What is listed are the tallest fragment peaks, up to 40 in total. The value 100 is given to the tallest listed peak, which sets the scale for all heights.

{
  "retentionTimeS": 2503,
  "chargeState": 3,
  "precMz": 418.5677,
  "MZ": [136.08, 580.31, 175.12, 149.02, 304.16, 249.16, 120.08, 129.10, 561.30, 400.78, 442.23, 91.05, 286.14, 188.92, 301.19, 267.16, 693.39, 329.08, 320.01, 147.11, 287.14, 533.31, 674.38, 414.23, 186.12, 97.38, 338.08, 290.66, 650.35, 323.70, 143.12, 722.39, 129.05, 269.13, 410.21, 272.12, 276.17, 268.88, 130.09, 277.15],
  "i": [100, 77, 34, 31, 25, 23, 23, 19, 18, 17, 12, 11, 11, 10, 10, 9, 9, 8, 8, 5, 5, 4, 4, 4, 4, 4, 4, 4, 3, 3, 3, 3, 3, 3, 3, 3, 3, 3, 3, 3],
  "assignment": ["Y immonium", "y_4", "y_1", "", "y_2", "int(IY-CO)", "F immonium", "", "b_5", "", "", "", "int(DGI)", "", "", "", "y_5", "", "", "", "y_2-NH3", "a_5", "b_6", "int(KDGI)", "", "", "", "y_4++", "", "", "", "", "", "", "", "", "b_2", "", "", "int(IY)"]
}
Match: FKDGIIYLER (almost certain, 99%)
Modified residues: none
Formula: C59H92N14O16
Intensity explained: 66%
Backbone bonds with an ion: 5 of 9
Organism: Saccharomyces cerevisiae
Measured neutral mass: 1252.681 Da
Order not shown by the fragments: F1-K2, D3-I5, Y7-L8

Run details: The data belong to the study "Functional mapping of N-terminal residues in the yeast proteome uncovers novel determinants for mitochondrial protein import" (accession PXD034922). Sample species: Saccharomyces cerevisiae. IgG affinity purification of protein A-tagged NAT subunits with ribosomes; overnight trypsin digestion; nanoLC C18 50 cm column, 98 min gradient; Q Exactive Plus, positive mode, Top20 data-dependent HCD. Conditions of this sample: strain: BY4741; material: cells; genotype: ARD1-protein A tagged; treatment: bait Ard1p (NatA); extract: IgG affinity purification of translating ribosomes (sel-TRAP). The digest was prepared with trypsin. The peptide ions were fragmented by HCD.